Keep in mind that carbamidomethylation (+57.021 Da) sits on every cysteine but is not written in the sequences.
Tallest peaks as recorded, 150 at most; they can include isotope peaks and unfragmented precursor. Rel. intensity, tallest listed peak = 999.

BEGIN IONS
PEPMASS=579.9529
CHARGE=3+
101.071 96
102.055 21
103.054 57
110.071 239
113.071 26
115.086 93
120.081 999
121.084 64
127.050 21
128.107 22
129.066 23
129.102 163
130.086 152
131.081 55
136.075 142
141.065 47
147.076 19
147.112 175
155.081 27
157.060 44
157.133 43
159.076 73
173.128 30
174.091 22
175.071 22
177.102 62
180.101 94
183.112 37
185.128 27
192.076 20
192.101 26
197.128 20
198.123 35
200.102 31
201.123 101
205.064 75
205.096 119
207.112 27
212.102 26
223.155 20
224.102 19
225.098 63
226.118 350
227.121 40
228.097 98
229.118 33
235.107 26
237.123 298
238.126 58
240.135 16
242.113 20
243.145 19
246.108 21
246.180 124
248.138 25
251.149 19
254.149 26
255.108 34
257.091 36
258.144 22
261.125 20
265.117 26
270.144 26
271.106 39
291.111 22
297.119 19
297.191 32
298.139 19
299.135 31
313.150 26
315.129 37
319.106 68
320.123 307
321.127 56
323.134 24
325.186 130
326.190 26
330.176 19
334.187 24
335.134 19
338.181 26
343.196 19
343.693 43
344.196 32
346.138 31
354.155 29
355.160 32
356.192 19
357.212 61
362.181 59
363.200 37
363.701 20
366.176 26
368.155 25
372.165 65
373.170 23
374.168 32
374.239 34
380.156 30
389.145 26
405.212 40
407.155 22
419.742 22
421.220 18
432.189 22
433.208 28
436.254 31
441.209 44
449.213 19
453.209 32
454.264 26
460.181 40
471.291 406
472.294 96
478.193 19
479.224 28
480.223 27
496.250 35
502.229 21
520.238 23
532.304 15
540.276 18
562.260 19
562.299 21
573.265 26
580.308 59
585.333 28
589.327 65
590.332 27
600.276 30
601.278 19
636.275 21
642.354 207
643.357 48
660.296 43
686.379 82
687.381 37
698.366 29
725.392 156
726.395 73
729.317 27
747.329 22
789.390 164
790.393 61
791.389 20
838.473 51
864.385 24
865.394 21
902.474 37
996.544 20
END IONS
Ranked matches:
* FGDLSSASAIM[Oxidation]GNPQVK, probability 0.99
Modifications: oxidation on M11
Calculated mass: 1736.8403 Da
Cleavages seen: 12 of 16
From protein: Hemoglobin subunit beta-2 (P11517)
Location: 46-62
Observed mass: 1736.837 Da
Annotated peaks:
m/z 147.112: y1
m/z 246.180: y2
m/z 374.239: y3
m/z 471.291: y4
m/z 585.333: y5
m/z 642.354: y6
m/z 789.390: y7
m/z 902.474: y8
m/z 205.096: b2
m/z 320.123: b3
m/z 433.208: b4
m/z 520.238: b5
m/z 129.102: y1-H2O
m/z 130.086: y1-NH3
m/z 357.212: y3-NH3
m/z 454.264: y4-NH3
m/z 725.392: y7-CH4SO
m/z 838.473: y8-CH4SO
m/z 996.544: y10-CH4SO
m/z 502.229: b5-H2O
m/z 660.296: b7-H2O
m/z 747.329: b8-H2O
m/z 177.102: a2
m/z 405.212: a4
m/z 131.081: SA-CO internal
m/z 141.065: SA-H2O internal
m/z 147.076: SS-CO internal
m/z 157.060: SS-H2O internal
m/z 157.133: AI-CO internal
m/z 159.076: SA internal
m/z 173.128: LS-CO internal
m/z 175.071: SS internal
m/z 183.112: LS-H2O internal
m/z 185.128: AI internal
m/z 198.123: PQ-CO internal
m/z 201.123: LS internal
m/z 205.064: M[Oxidation]G internal
m/z 212.102: NP internal
m/z 226.118: PQ internal
m/z 228.097: SSA-H2O internal
m/z 229.118: DL internal
m/z 246.108: SSA internal
m/z 261.125: IM[Oxidation] internal
m/z 319.106: M[Oxidation]GN internal
m/z 325.186: PQV internal
m/z 343.196: ASAI internal
m/z 373.170: GDLS internal
m/z 432.189: IM[Oxidation]GN internal
m/z 101.071: immonium Q
m/z 120.081: immonium F
m/z 121.084: immonium F iso1
m/z 227.121: PQ internal iso1
m/z 321.127: b3 iso1
m/z 326.190: PQV internal iso1
m/z 472.294: y4 iso1
m/z 643.357: y6 iso1
m/z 726.395: y7-CH4SO iso1
m/z 790.393: y7 iso1

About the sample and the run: The sample under study is from Rattus norvegicus. Sample details: method: nanoLC-MS/MS, data-dependent acquisition, label-free. enzyme=trypsin.